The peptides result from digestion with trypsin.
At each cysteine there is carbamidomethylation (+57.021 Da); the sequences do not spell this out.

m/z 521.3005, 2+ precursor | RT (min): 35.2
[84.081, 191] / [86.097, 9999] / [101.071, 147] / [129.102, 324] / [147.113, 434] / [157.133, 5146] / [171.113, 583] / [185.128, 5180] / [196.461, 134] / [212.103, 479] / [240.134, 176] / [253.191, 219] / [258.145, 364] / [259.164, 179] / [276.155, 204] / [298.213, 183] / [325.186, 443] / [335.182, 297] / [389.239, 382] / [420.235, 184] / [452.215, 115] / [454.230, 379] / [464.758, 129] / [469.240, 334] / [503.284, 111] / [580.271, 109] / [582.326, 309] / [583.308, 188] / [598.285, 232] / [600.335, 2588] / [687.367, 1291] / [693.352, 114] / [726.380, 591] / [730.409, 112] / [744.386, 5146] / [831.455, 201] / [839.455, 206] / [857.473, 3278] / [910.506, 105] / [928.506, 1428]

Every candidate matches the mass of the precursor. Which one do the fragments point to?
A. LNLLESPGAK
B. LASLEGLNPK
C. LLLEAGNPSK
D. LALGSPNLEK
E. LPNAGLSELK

LALGSPNLEK, candidate D. Matched fragment ions of the b and y series: 3 for A, 5 for B, 3 for C, 12 for D and 6 for E.

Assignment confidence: 0.99
Peak assignments: y1 147.113, y2 276.155, y3 389.239, y4 503.284, y5 600.335, y6 687.367, y7 744.386, y8 857.473, y9 928.506, y9++ 464.758, b2 185.128, b3 298.213, y1-H2O 129.102, y2-H2O 258.145, y5-H2O 582.326, y5-NH3 583.308, y6-H2O++ 335.182, y7-H2O 726.380, y8-H2O 839.455, y8-H2O++ 420.235, y9-H2O 910.506, a2 157.133, internal-LG 171.113, internal-PN 212.103, internal-PNL 325.186, internal-PNLE 454.230, Imm-K-NH3 84.081, Imm-L/I 86.097